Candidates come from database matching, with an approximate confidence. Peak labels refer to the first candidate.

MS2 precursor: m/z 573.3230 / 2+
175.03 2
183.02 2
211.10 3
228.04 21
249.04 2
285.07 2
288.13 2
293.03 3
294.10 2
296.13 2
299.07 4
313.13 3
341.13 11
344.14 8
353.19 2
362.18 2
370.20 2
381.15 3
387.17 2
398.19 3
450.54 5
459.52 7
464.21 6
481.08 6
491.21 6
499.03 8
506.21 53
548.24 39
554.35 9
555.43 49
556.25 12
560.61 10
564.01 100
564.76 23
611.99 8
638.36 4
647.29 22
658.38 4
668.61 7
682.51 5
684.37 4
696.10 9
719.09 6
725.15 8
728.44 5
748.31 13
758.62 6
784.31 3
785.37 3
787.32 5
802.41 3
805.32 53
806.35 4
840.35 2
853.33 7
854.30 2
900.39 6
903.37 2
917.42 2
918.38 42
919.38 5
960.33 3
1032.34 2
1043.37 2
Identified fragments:
344.14 → y2
491.21 → y3
548.24 → y4
647.29 → y5
748.31 → y6
805.32 → y7
918.38 → y8
228.04 → b2
341.13 → b3
398.19 → b4
802.41 → b8
787.32 → y7-H2O
900.39 → y8-H2O
211.10 → b2-NH3
381.15 → b4-NH3
638.36 → b7-NH3
784.31 → b8-H2O
785.37 → b8-NH3
313.13 → a3
564.01 → prec-H2O++
806.35 → y7 isotope
919.38 → y8 isotope
Peptide call: LNLGTVGFYR(+6.02) 0.99
Chemical formula: C47[13C]6H82N14O14 | Calculated mass: 1144.6336 Da | Precursor error: -1.9 ppm | Explained intensity: 55% | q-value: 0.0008 | Protein: Puromycin-sensitive aminopeptidase (NPEPPS, P55786) | Position in protein: 581-590 | Residues whose order the peaks leave open: L1-N2, Y9-R10

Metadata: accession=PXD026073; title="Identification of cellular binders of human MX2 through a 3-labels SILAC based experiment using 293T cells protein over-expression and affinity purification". This one is from Homo sapiens. The protein sample was treated with trypsin for digestion. Analysis was carried out on LTQ Orbitrap Velos. Low-resolution MS/MS; allow 0.5 m/z on fragment masses.